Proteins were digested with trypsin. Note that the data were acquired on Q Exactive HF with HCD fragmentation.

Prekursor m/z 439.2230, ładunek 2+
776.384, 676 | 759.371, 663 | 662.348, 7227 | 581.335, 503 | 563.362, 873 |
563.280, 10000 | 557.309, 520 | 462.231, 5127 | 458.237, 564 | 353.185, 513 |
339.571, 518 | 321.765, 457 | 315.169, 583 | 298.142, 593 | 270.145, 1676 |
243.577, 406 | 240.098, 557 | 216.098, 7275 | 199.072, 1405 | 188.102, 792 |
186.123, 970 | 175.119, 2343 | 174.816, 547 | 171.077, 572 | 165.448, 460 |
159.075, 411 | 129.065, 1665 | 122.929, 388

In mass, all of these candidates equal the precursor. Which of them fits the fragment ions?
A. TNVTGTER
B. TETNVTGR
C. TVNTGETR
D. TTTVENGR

Best fit: A
Counting the matched b and y ions gives 7 for A, 2 for B, 5 for C and 2 for D.

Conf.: 99%
Fragment matches: int. TG at 159.075, y1 at 175.119, a2 at 188.102, b2-NH3 at 199.072, b2 at 216.098, b3-NH3 at 298.142, b3 at 315.169, y4 at 462.231, y5 at 563.280, y6 at 662.348, y7-NH3 at 759.371, y7 at 776.384